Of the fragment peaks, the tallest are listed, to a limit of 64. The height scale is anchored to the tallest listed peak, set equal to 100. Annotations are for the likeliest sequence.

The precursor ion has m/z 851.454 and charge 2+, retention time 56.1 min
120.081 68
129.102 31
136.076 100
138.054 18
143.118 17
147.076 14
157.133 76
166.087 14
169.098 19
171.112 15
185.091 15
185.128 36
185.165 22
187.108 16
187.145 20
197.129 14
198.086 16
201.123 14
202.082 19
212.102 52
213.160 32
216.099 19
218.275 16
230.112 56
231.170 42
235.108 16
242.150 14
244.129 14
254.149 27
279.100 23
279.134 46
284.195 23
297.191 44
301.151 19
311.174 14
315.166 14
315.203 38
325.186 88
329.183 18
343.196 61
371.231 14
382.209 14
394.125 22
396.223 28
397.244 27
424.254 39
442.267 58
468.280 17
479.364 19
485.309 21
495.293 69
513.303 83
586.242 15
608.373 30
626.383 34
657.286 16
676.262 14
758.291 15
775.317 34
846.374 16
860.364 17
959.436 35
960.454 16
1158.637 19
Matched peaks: 231.170 y2 | 230.112 b3 | 343.196 b4 | 442.267 b5 | 513.303 b6 | 626.383 b7 | 213.160 y2-H2O | 284.195 y3-H2O | 212.102 b3-H2O | 325.186 b4-H2O | 424.254 b5-H2O | 495.293 b6-H2O | 608.373 b7-H2O | 315.203 a4 | 485.309 a6 | 242.150 int. AIG | 301.151 int. SNV | 371.231 int. GTLV
Candidate: AGTLVAIGDQSSSNVAIV (prob. 90%)
Mods: none
Calculated mass: 1700.8945 Da
Peptide ends: one end was not made by the enzyme
Order not shown by the fragments: A1-T3, G8-A16, I17-V18

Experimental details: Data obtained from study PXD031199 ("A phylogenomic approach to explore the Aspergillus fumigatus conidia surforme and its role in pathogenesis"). Conditions of this sample: material: conidial surface peptides (trypsin shaving); medium: potato dextrose agar. Proteins were subjected to digestion with trypsin. Acquisition was done on Q Exactive HF.